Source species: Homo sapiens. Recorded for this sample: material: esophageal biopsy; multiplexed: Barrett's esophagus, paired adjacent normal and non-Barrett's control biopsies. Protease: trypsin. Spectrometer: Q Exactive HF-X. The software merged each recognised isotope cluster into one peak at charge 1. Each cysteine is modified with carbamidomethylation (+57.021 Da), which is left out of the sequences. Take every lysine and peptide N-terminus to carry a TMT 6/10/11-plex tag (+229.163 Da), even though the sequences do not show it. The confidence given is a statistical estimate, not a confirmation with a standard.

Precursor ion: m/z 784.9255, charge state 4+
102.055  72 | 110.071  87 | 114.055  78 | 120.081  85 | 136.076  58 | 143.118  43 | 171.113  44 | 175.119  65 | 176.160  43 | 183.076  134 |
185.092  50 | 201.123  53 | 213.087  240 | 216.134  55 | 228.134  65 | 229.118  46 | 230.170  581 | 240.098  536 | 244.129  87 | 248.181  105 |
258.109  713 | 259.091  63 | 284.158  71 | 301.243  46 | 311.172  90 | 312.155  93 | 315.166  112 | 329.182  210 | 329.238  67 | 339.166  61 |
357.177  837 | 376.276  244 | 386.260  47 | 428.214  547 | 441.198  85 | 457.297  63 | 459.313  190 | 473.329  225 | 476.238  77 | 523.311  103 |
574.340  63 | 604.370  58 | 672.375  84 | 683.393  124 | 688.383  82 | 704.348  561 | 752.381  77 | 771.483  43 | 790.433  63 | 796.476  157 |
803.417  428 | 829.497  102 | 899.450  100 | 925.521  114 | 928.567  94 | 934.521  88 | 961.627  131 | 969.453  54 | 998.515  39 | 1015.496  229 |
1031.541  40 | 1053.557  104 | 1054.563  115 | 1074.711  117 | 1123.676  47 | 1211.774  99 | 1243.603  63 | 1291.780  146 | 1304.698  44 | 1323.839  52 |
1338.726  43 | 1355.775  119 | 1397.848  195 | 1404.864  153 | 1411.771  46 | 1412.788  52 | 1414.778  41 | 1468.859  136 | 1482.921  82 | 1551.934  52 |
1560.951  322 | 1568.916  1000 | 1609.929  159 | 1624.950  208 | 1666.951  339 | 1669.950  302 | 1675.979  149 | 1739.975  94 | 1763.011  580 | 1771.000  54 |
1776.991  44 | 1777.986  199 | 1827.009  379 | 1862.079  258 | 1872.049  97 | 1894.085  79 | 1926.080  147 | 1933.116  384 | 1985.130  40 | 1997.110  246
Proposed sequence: MDIDVPDVEVQGPDWHLKMPK (0.99)
Modifications: only the fixed ones; Calculated monoisotopic mass: 3135.6705 Da; Backbone bonds with an ion: 14 of 20; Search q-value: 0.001; Protein: Neuroblast differentiation-associated protein AHNAK (AHNAK, Q09666); Residues: 859-879; Species: Homo sapiens; Order taken from the database: M1-D2, I3-D4, P6-D7, V8-E9, V10-Q11, P13-D14
Fragment matches: 376.28 -> y1; 473.33 -> y2; 604.37 -> y3; 961.63 -> y4; 1074.71 -> y5; 1211.77 -> y6; 1397.85 -> y7; 1609.93 -> y9; 1666.95 -> y10; 1894.09 -> y12; 476.24 -> b2; 704.35 -> b4; 803.42 -> b5; 1015.50 -> b7; 1243.60 -> b9; 1776.99 -> y11-18; 1777.99 -> y11-17; 312.16 -> int. DVP; 339.17 -> int. EVQ-18; 357.18 -> int. EVQ; 441.20 -> int. PDVE; 102.06 -> E immonium; 110.07 -> H immonium; 230.17 -> tag ion